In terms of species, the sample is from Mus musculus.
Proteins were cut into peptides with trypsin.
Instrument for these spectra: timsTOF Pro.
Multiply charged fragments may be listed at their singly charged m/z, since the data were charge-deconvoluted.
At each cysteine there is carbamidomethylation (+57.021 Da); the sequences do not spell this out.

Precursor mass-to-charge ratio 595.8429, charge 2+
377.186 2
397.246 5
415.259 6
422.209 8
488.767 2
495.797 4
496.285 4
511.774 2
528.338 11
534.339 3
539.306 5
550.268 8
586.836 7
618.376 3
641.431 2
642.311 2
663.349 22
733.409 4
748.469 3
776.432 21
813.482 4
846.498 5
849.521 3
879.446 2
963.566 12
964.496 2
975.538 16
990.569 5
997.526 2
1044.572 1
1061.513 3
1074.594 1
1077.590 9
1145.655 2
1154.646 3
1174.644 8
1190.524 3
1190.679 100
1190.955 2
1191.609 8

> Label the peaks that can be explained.
422.209,y4+
550.268,y5+ +Q
663.349,y6+ +I
776.432,y7+ +I
990.569,y8+ +K[hydroxyisobutyryl]
1077.590,y9+ +S
539.306,y9++
415.259,b3+ +LSK[hydroxyisobutyryl]
528.338,b4+ +I
641.431,b5+ +I
1044.572,b9+
397.246,b3-H2O+
586.836,p-H2O++
1190.679,p+

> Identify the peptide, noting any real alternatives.
LSK[hydroxyisobutyryl]IIQSMGK, highly likely

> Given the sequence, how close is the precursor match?
By calculation the m/z is 595.8443, which means an error of -2.3 ppm.

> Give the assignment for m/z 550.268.
The ion y5+ gives the peak at m/z 550.268; it corresponds to the last 5 residues (QSMGK), charge 1+.